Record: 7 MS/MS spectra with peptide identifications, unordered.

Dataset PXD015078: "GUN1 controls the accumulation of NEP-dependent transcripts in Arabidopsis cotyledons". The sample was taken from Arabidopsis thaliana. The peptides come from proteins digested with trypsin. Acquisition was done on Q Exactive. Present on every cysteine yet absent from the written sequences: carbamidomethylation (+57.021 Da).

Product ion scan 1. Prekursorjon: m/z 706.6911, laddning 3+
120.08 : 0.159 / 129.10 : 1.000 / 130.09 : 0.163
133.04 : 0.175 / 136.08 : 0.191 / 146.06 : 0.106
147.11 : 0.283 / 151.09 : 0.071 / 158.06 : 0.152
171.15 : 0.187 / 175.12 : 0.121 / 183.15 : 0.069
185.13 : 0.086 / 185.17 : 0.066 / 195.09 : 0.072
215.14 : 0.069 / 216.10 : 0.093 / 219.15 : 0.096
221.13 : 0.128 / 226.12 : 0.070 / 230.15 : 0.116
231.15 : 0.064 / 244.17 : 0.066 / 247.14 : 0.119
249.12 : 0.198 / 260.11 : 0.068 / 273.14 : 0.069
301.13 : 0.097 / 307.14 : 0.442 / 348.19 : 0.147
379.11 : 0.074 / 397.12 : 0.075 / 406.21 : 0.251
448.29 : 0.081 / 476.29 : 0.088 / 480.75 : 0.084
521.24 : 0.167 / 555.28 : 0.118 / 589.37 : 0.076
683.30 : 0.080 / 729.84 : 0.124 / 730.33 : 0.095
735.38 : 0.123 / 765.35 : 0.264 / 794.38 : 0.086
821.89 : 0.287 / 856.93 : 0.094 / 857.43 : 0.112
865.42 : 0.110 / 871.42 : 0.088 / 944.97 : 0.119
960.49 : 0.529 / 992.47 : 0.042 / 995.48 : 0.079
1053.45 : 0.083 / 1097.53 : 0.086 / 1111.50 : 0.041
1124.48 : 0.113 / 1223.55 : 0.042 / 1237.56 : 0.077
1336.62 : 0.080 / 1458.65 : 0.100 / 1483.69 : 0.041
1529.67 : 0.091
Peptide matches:
#1 KTFVIASNCHPQTIDVCK, probability 0.99
Matched intensity: 72%; Bond coverage: 13 of 17
Peak labels: imm. F = 120.08, y_1-H2O = 129.10, y_1-NH3 = 130.09, imm. C(cam) = 133.04, y_1 = 147.11, internal-IA = 185.13, internal-TI = 215.14, internal-FV-CO = 219.15, internal-TF-CO = 221.13, internal-PQ = 226.12, b_2 = 230.15, internal-FV = 247.14, internal-TF = 249.12, internal-VC = 260.11, y_2 = 307.14, internal-TFV = 348.19, y_3 = 406.21, a_4 = 448.29, b_4 = 476.29, y_8++ = 480.75, y_4 = 521.24, internal-PQTID = 555.28, b_5 = 589.37, y_12++ = 729.84, y_6 = 735.38, y_13++ = 765.35, y_14++ = 821.89, b_15++ = 856.93, b_15++ iso1 = 857.43, y_15++ = 871.42, y_16++ = 944.97, y_8 = 960.49, y_17++ = 995.48, y_9 = 1097.53, y_12 = 1458.65, y_13 = 1529.67

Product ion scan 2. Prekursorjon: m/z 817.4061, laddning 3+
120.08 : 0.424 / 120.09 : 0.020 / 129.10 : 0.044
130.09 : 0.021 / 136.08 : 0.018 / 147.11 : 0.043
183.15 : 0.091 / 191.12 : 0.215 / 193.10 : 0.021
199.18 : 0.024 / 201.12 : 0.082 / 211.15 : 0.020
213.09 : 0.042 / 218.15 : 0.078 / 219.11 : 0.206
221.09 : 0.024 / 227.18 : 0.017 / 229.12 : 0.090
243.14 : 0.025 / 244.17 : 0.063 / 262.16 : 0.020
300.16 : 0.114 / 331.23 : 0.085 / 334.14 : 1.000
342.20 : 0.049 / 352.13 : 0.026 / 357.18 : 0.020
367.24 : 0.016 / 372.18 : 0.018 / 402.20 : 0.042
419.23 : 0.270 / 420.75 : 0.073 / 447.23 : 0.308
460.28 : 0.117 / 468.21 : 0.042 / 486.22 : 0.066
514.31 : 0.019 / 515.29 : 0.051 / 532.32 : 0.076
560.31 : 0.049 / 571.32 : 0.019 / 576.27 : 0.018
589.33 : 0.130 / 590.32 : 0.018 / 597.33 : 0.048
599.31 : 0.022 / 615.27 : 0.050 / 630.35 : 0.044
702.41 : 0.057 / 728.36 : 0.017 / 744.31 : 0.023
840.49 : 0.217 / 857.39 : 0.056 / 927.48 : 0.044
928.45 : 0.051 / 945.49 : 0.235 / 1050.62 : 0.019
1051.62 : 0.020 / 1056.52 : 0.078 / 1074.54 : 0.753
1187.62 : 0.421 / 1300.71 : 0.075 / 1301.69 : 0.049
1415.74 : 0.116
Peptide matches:
#1 GYMVSFGQSSGSPDPIPLSDLAPK, probability 0.90
Matched intensity: 16%; Bond coverage: 7 of 23; Protein's organism: Arabidopsis thaliana
Peak labels: imm. F = 120.08, y_1-H2O = 129.10, y_1-NH3 = 130.09, imm. Y = 136.08, y_1 = 147.11, a_2 = 193.10, b_2 = 221.09, y_2 = 244.17, b_3 = 352.13, y_8++ = 420.75, y_6 = 630.35, y_8 = 840.49, y_10 = 1050.62, y_10 iso1 = 1051.62

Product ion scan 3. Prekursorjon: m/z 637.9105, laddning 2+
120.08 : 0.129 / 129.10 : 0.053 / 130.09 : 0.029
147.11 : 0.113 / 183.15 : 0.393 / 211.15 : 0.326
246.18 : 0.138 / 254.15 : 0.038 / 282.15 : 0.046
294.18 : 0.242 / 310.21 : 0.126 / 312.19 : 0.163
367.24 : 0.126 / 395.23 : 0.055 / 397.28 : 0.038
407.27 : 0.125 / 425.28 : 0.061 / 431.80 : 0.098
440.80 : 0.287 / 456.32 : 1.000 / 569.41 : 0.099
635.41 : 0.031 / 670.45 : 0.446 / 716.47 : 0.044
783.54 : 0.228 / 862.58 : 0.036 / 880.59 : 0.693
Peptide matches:
#1 (pyro)-QGLLPLTIPLVK, probability 0.99
Matched intensity: 93%; Bond coverage: 8 of 11
Peak labels: y_1-H2O = 129.10, y_1-NH3 = 130.09, y_1 = 147.11, internal-LP-CO = 183.15, internal-LP = 211.15, y_2 = 246.18, a_3 = 254.15, b_3 = 282.15, internal-PLT-H2O = 294.18, internal-PLV = 310.21, internal-PLT = 312.19, a_4 = 367.24, b_4 = 395.23, internal-LPLT = 425.28, y_8-H2O++ = 431.80, y_8++ = 440.80, y_4 = 456.32, y_5 = 569.41, y_6 = 670.45, y_7 = 783.54, y_8-H2O = 862.58, y_8 = 880.59

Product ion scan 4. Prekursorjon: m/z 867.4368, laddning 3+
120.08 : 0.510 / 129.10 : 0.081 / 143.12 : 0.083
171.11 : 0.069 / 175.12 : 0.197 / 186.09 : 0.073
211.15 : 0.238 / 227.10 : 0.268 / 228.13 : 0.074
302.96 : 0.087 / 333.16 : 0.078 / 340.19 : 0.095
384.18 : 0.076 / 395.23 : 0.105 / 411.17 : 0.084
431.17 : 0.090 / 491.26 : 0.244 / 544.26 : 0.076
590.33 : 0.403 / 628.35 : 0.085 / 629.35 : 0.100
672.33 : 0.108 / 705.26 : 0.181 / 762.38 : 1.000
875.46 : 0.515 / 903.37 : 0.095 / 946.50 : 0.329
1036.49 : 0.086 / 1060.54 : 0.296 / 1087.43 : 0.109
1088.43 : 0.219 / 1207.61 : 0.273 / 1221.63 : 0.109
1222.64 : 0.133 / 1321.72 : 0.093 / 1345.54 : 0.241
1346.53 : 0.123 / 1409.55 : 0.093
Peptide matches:
#1 INCGVYVFTPEIFNAIGDVSTQR, probability 0.90
Matched intensity: 67%; Bond coverage: 10 of 22
Peak labels: imm. F = 120.08, internal-IG-CO = 143.12, internal-IG = 171.11, y_1 = 175.12, internal-NA = 186.09, internal-PE = 227.10, b_2 = 228.13, internal-FNA = 333.16, internal-PEI = 340.19, internal-NCGV = 431.17, y_4 = 491.26, b_5 = 544.26, y_5 = 590.33, y_7 = 762.38, y_8 = 875.46, y_9 = 946.50, b_9-H2O = 1036.49, y_10 = 1060.54, y_11 = 1207.61

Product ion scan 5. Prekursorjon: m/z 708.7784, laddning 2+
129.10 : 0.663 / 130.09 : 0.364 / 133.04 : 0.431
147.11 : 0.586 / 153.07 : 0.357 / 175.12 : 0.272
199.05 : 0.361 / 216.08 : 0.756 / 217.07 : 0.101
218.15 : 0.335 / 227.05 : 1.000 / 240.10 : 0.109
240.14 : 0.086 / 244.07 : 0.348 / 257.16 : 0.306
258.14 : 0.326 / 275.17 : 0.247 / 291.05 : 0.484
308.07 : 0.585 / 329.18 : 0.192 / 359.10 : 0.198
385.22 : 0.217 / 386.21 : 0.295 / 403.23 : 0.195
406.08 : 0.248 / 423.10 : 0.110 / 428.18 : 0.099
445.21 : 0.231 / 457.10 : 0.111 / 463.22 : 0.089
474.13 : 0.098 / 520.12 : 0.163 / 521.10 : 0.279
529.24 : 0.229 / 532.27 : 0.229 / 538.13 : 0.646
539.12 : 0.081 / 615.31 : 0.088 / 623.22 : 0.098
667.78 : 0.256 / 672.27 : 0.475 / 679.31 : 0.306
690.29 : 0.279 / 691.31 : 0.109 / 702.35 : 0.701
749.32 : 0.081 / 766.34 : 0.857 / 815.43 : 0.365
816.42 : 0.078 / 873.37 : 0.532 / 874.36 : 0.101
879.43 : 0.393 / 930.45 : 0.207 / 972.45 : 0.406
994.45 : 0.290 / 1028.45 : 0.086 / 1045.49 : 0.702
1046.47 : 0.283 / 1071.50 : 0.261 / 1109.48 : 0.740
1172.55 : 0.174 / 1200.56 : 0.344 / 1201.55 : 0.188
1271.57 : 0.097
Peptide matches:
#1 CM(ox)DDLSM(ox)EQQK, probability 0.99
Matched intensity: 47%; Bond coverage: 9 of 10
Peak labels: y_1-H2O = 129.10, y_1-NH3 = 130.09, a_1 = 133.04, y_1 = 147.11, y_2-NH3 = 258.14, y_2 = 275.17, b_2 = 308.07, b_3-CH4SO = 359.10, y_3-H2O = 385.22, y_3-NH3 = 386.21, y_3 = 403.23, b_3 = 423.10, b_4-CH4SO = 474.13, b_4-H2O = 520.12, y_4 = 532.27, b_4 = 538.13, y_5-CH4SO = 615.31, y_5 = 679.31, y_6-CH4SO = 702.35, y_6-NH3 = 749.32, y_6 = 766.34, y_7-CH4SO = 815.43, y_7 = 879.43, y_8-CH4SO = 930.45, y_8 = 994.45, y_9 = 1109.48

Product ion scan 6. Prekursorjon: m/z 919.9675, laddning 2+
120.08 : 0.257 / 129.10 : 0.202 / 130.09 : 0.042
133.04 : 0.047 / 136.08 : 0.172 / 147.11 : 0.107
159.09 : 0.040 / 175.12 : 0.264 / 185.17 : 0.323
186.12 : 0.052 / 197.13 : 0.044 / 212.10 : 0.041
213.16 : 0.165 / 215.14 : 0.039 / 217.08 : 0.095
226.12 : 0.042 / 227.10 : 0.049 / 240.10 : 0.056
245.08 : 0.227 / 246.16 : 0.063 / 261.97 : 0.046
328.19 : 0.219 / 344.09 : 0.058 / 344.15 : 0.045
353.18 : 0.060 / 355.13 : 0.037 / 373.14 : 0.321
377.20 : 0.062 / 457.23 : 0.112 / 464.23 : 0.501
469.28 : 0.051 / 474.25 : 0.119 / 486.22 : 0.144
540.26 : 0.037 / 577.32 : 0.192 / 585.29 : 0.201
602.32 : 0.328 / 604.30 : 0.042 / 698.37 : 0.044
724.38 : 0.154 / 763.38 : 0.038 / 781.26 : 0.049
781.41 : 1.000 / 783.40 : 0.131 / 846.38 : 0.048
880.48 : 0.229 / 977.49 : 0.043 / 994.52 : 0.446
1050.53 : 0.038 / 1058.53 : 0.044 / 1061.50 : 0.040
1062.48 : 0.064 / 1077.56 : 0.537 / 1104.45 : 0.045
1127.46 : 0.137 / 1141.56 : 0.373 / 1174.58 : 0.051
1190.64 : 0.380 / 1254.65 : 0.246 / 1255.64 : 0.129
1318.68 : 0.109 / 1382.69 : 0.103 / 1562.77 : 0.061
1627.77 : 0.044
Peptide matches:
#1 LVDEQIM(ox)NVGFISMAR, probability 0.99
Matched intensity: 73%; Bond coverage: 14 of 15
Peak labels: imm. F = 120.08, y_1 = 175.12, a_2 = 185.17, b_2 = 213.16, internal-DE-CO = 217.08, internal-DE = 245.08, y_2 = 246.16, b_3 = 328.19, internal-VDE = 344.15, internal-DEQ-H2O = 355.13, internal-DEQ = 373.14, y_3 = 377.20, b_4 = 457.23, y_4 = 464.23, internal-DEQI = 486.22, y_5 = 577.32, b_5 = 585.29, b_6 = 698.37, y_6 = 724.38, y_7-H2O = 763.38, y_7 = 781.41, y_8 = 880.48, y_9-NH3 = 977.49, y_9 = 994.52, b_9 = 1058.53, y_10-CH4SO = 1077.56, y_10 = 1141.56, y_11-CH4SO = 1190.64, y_11 = 1254.65, y_12 = 1382.69, y_14-CH4SO = 1562.77

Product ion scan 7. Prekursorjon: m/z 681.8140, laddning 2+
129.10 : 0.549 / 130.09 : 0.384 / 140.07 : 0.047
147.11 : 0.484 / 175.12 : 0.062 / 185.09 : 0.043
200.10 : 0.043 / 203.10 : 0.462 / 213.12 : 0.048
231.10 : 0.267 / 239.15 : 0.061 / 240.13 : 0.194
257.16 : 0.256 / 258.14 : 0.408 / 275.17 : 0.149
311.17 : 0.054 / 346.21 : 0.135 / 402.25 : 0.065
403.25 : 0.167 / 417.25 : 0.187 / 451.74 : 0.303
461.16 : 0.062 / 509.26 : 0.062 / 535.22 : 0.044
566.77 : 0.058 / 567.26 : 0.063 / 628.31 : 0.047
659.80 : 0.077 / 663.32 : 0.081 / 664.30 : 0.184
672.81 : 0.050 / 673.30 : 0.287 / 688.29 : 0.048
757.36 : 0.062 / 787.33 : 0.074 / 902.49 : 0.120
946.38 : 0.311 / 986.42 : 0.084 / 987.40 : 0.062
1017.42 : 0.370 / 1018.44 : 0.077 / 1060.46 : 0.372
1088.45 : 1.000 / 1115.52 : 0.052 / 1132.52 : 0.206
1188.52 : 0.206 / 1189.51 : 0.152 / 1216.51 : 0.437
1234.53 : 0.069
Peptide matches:
#1 TEDDAREEAAQK, probability 0.99
Matched intensity: 77%; Bond coverage: 7 of 11
Peak labels: y_1-H2O = 129.10, y_1-NH3 = 130.09, y_1 = 147.11, internal-AQ = 200.10, a_2 = 203.10, b_2 = 231.10, y_2-H2O = 257.16, y_2-NH3 = 258.14, y_2 = 275.17, y_3 = 346.21, y_4 = 417.25, y_8++ = 451.74, b_4 = 461.16, y_10++ = 566.77, parent-H2O++ = 672.81, parent-NH3++ = 673.30, b_6 = 688.29, b_8 = 946.38, b_9 = 1017.42, a_10 = 1060.46, b_10 = 1088.45, y_10 = 1132.52, a_11 = 1188.52, b_11 = 1216.51